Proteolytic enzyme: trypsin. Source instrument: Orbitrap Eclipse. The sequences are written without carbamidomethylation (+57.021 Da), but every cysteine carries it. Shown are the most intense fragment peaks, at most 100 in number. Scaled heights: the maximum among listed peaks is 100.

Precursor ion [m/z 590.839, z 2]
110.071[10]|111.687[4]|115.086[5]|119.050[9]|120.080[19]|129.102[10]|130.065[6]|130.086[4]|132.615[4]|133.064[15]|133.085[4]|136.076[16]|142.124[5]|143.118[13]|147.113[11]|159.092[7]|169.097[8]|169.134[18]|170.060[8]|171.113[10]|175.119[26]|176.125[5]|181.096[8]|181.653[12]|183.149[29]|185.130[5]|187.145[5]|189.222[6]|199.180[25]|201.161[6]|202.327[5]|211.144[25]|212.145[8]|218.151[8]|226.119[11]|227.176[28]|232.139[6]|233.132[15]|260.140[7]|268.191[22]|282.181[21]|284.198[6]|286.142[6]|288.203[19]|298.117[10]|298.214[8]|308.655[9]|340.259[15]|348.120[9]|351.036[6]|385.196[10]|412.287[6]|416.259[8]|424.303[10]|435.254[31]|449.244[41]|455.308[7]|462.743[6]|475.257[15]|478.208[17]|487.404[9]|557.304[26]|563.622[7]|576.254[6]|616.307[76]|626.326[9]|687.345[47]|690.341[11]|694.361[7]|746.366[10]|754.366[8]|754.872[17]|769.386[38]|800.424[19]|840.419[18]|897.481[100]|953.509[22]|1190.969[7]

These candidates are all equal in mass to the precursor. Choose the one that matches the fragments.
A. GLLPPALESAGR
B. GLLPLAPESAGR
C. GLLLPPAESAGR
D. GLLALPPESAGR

B fits best.

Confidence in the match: 99%
Identified fragments: 143.12: a2; 171.11: b2; 175.12: y1; 232.14: y2; 282.18: internal PLA; 284.20: b3; 308.66: y6++; 449.24: y9++; 616.31: y6; 687.35: y7; 800.42: y8; 897.48: y9